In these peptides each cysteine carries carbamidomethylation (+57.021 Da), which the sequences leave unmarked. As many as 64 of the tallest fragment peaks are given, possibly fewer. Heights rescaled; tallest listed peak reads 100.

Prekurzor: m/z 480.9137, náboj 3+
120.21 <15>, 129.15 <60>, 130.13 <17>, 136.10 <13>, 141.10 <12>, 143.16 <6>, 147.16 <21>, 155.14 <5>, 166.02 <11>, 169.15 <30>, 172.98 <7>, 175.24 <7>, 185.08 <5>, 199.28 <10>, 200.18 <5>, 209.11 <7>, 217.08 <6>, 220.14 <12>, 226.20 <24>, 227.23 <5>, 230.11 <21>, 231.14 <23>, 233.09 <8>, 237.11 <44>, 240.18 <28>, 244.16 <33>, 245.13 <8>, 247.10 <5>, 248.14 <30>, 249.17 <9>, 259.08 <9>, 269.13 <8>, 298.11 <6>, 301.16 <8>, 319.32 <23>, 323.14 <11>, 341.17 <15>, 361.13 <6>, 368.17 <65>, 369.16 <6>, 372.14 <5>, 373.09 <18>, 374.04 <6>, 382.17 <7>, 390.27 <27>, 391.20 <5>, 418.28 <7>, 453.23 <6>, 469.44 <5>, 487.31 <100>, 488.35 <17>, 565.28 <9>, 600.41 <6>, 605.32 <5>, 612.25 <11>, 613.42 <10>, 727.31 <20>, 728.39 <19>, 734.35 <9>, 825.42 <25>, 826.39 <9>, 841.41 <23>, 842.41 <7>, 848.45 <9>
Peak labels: 487.31 = y5, 368.17 = b3, 129.15 = y1-H2O, 237.11 = b2, 244.16 = y5²⁺, 248.14 = y2, 390.27 = y4, 231.14 = y2-NH3, 841.41 = b7, 319.32 = y3, 147.16 = y1, 727.31 = b6, 488.35 = y5 isotope, 612.25 = b5, 301.16 = y6²⁺ or y3-H2O, 842.41 = b7 isotope, 209.11 = a2, 369.16 = b3 isotope, 600.41 = y6, 391.20 = y4 isotope
Assignment: VHMIMDNLPAATK (secure, 99%)
PTMs: none
Formula: C62H105N17O18S2
Error: -5.0 ppm
Bond coverage: 10 of 12
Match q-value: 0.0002
Protein's organism: Prymnesium parvum
Precursor neutral mass: 1439.719 Da

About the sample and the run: In terms of species, the sample is from Prymnesium parvum. Sample details: strain: 12B1; material: lyophilized cell pellet; extract: tryptic peptides (urea/SDS lysate). Proteins were proteolysed with trypsin. For these measurements the instrument was Orbitrap Fusion and fragmentation was done by HCD. Low-resolution MS/MS; allow 0.5 m/z on fragment masses.